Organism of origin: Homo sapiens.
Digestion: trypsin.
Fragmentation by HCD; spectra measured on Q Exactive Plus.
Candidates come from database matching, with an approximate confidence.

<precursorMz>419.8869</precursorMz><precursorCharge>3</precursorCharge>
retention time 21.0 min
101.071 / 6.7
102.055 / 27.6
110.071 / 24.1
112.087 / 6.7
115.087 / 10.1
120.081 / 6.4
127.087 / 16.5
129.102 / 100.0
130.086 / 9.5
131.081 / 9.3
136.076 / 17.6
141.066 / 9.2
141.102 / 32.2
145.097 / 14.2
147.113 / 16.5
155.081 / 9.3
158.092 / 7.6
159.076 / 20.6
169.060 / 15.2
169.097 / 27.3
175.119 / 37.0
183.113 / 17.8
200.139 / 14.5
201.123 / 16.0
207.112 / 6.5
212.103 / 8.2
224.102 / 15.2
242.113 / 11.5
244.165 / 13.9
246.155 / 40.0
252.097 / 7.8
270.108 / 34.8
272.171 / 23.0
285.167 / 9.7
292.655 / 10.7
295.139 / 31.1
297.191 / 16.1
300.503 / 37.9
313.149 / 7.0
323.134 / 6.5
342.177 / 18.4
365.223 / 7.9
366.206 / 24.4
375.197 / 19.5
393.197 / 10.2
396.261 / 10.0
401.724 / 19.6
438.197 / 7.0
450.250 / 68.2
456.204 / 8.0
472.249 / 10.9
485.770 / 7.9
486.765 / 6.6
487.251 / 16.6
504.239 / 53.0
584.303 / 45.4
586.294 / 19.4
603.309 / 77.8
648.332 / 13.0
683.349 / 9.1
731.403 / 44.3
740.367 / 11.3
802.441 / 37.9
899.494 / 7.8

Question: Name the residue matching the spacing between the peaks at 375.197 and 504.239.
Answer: That is a gap of 129.042, so it matches glutamate (E) (residue mass 129.043).

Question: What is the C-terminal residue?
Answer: R = arginine.

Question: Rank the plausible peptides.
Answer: EGTAPAKVEEAR - 0.99

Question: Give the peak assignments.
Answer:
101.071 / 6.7 unassigned
102.055 / 27.6 a1+
110.071 / 24.1 unassigned
112.087 / 6.7 R-NH3 immonium
115.087 / 10.1 unassigned
120.081 / 6.4 unassigned
127.087 / 16.5 unassigned
129.102 / 100.0 unassigned
130.086 / 9.5 unassigned
131.081 / 9.3 unassigned
136.076 / 17.6 unassigned
141.066 / 9.2 unassigned
141.102 / 32.2 int(AP-CO)
145.097 / 14.2 unassigned
147.113 / 16.5 unassigned
155.081 / 9.3 unassigned
158.092 / 7.6 y1-NH3+
159.076 / 20.6 a2+
169.060 / 15.2 b2-H2O+
169.097 / 27.3 int(AP)
175.119 / 37.0 y1+
183.113 / 17.8 unassigned
200.139 / 14.5 int(AK)
201.123 / 16.0 unassigned
207.112 / 6.5 unassigned
212.103 / 8.2 unassigned
224.102 / 15.2 unassigned
242.113 / 11.5 unassigned
244.165 / 13.9 unassigned
246.155 / 40.0 y2+
252.097 / 7.8 unassigned
270.108 / 34.8 b3-H2O+
272.171 / 23.0 unassigned
285.167 / 9.7 unassigned
292.655 / 10.7 unassigned
295.139 / 31.1 unassigned
297.191 / 16.1 int(PAK)
300.503 / 37.9 unassigned
313.149 / 7.0 unassigned
323.134 / 6.5 unassigned
342.177 / 18.4 unassigned
365.223 / 7.9 unassigned
366.206 / 24.4 y6++
375.197 / 19.5 y3+
393.197 / 10.2 unassigned
396.261 / 10.0 int(PAKV)
401.724 / 19.6 y7++
438.197 / 7.0 b5-H2O+
450.250 / 68.2 y8++
456.204 / 8.0 b5+
472.249 / 10.9 unassigned
485.770 / 7.9 y9++
486.765 / 6.6 unassigned
487.251 / 16.6 unassigned
504.239 / 53.0 y4+
584.303 / 45.4 unassigned
586.294 / 19.4 unassigned
603.309 / 77.8 y5+
648.332 / 13.0 unassigned
683.349 / 9.1 unassigned
731.403 / 44.3 y6+
740.367 / 11.3 unassigned
802.441 / 37.9 y7+
899.494 / 7.8 y8+